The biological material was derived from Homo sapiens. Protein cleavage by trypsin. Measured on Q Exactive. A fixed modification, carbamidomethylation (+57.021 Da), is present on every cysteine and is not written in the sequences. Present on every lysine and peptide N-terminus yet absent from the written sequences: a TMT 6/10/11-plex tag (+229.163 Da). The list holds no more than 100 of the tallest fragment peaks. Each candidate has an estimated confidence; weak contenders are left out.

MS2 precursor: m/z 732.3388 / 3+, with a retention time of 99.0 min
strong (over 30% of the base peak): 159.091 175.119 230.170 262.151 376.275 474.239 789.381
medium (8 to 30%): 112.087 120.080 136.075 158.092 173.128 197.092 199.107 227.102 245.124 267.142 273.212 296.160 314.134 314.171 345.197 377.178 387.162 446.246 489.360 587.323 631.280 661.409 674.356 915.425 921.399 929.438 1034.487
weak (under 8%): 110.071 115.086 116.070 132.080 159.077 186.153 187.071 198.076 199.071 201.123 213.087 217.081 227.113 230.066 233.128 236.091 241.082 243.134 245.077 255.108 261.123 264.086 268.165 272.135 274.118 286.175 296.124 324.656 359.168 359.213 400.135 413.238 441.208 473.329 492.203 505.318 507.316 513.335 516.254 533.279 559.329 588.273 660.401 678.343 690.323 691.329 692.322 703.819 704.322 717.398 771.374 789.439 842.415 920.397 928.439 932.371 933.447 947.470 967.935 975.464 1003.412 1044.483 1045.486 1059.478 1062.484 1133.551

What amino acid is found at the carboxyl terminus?
Arginine, i.e. R.

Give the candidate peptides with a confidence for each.
DELSDWSLAGEDDRDSR
Conf.: 0.99
Next best: -

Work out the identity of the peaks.
y1 at 175.12, y2 at 262.15, y3 at 377.18, y4 at 533.28, y4^2+ at 267.14, y5^2+ at 324.66, y12^2+ at 703.82, b1 at 345.20, b2 at 474.24, b3 at 587.32, b4 at 674.36, b5 at 789.38, b6 at 975.46, b7 at 1062.48, y1-NH3 at 158.09, y2-NH3 at 245.12, y3-H2O at 359.17, y4-NH3 at 516.25, y5-NH3 at 631.28, y8-NH3 at 932.37, y9-NH3 at 1003.41, b5-H2O at 771.37, b7-H2O at 1044.48, a2 at 446.25, a3 at 559.33, a6 at 947.47, int(GE-CO) at 159.08, int(LS-CO) at 173.13, int(GE) at 187.07, int(LS) at 201.12, int(ED-CO) at 217.08, int(EL) at 243.13, int(ED) at 245.08, int(DR) at 272.14, int(WS) at 274.12, int(DDR) at 387.16, imm(R-NH3) at 112.09, imm(W) at 159.09, whole tag at 230.17, y12^2+ M+1 at 704.32, b7-H2O M+1 at 1045.49

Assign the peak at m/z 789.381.
mz=789.381; ion=b5; description=the first 5 residues (DELSD), charge 1+

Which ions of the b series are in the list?
b1, b2, b3, b4, b5, b6 and b7.

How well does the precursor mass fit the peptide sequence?
With a calculated m/z of 732.3399, the error comes to -1.4 ppm.

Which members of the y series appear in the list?
y1, y2, y3, y4, y5 and y12.